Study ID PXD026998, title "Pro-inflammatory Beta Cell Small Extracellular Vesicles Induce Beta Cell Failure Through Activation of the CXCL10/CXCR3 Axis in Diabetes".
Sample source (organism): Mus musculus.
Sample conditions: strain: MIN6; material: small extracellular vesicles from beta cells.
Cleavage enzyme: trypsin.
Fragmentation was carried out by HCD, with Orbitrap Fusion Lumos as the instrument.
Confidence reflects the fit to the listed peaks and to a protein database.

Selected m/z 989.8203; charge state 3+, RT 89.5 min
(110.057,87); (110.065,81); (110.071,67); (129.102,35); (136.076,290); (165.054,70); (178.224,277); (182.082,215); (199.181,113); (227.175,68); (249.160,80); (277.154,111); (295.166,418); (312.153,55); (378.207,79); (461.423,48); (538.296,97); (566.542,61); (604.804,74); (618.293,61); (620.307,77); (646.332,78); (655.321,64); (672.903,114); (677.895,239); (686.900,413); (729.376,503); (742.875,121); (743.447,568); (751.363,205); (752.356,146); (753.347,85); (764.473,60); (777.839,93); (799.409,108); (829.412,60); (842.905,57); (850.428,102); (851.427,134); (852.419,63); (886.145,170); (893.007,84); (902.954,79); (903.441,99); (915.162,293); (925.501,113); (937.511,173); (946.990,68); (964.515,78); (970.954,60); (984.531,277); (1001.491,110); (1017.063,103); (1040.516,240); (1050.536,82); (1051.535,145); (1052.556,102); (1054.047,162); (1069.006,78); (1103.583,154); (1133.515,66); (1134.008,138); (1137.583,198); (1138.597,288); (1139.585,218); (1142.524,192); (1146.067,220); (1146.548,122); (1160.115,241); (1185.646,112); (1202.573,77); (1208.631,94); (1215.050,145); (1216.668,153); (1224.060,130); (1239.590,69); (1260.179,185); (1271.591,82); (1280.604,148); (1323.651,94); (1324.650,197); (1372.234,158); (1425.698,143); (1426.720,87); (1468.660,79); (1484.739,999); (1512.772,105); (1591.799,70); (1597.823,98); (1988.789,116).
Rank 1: IEGSDKVPVDPATYGQFYGGDSYIILY - 0.90
Modified residues: none
Formula: C138H199N29O44
Monoisotopic mass: 2966.4226 Da
Protein's organism: Bos taurus
Precursor neutral mass: 2966.439 Da
Termini: one end was not made by the enzyme
Fragment annotation:
136.076 Imm-Y
182.082 y1
277.154 y2-H2O
295.166 y2
604.804 b12^2
618.293 internal PATYGQ
646.332 b13-H2O^2
729.376 b7
829.412 b16^2
902.954 b17^2
925.501 b9
1040.516 b10
1133.515 b22-H2O^2
1134.008 b22-NH3^2
1137.583 b11
1142.524 b22^2
1208.631 b12
1215.050 b23-H2O^2
1224.060 b23^2
1271.591 b24-H2O^2
1280.604 b24^2